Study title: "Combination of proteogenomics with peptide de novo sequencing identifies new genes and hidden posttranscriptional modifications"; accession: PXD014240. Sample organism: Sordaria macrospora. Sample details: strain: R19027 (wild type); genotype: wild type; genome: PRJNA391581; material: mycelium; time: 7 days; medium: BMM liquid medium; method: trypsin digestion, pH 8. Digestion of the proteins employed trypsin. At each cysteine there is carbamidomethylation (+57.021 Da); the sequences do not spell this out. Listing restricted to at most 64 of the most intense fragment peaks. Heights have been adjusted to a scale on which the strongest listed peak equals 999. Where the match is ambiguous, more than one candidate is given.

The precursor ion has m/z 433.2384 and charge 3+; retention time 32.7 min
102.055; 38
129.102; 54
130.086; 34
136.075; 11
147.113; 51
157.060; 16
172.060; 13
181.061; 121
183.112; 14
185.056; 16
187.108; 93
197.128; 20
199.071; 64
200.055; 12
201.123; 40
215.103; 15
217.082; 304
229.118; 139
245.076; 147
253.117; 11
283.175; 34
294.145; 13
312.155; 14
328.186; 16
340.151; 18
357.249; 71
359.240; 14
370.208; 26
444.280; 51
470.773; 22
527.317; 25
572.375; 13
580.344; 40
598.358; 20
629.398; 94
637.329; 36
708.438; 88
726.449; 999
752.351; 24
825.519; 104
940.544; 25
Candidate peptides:
- DELDVPGKSPLK (prob. 0.99)
Modified residues: none; Molecular formula: C57H96N14O20; Precursor error: +0.6 ppm; Bond coverage: 9 of 11; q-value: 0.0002; Taxon: Sordaria macrospora; Measured neutral mass: 1296.693 Da; Residues the ladder does not order: D1-E2, P10-L11
Fragment matches:
102.055; 38 [immonium E]
129.102; 54 [y1-H2O]
130.086; 34 [y1-NH3]
136.075; 11 [unassigned]
147.113; 51 [y1]
157.060; 16 [unassigned]
172.060; 13 [unassigned]
181.061; 121 [unassigned]
183.112; 14 [unassigned]
185.056; 16 [unassigned]
187.108; 93 [int. DV-CO]
197.128; 20 [int. VP]
199.071; 64 [unassigned]
200.055; 12 [unassigned]
201.123; 40 [int. LD-CO]
215.103; 15 [int. DV]
217.082; 304 [a2]
229.118; 139 [int. LD]
245.076; 147 [b2]
253.117; 11 [unassigned]
283.175; 34 [int. PGK]
294.145; 13 [unassigned]
312.155; 14 [int. DVP]
328.186; 16 [int. LDV]
340.151; 18 [b3-H2O]
357.249; 71 [y3]
359.240; 14 [unassigned]
370.208; 26 [int. PGKS]
444.280; 51 [y4]
470.773; 22 [y9²⁺]
527.317; 25 [y10²⁺]
572.375; 13 [y5]
580.344; 40 [int. PGKSPL]
598.358; 20 [unassigned]
629.398; 94 [y6]
637.329; 36 [unassigned]
708.438; 88 [y7-H2O]
726.449; 999 [y7]
752.351; 24 [unassigned]
825.519; 104 [y8]
940.544; 25 [y9]